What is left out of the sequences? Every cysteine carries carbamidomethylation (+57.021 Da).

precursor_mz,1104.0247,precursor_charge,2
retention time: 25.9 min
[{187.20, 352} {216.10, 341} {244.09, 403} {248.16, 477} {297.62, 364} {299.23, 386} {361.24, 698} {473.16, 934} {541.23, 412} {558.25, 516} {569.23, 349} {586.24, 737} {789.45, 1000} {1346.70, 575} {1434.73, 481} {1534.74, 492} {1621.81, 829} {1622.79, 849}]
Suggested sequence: NEDNISTSDTQNVSNNIITK (fairly high)
Chemical formula: C88H147N27O39
Theoretical neutral mass: 2206.0349 Da
Explained intensity: 67%
Order not shown by the fragments: N1-E2, D3-N4, T7-S8, D9-V13, S14-I17, T19-K20
Identified fragments: y_2 at 248.16; y_3 at 361.24; y_7 at 789.45; y_12 at 1346.70; y_14 at 1534.74; y_15 at 1621.81; b_2 at 244.09; b_4 at 473.16; b_5 at 586.24; b_5-NH3 at 569.23; a_2 at 216.10

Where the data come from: Experimental condition: organism: Plasmodium falciparum. Proteins were subjected to digestion with trypsin. The fragmentation method was HCD.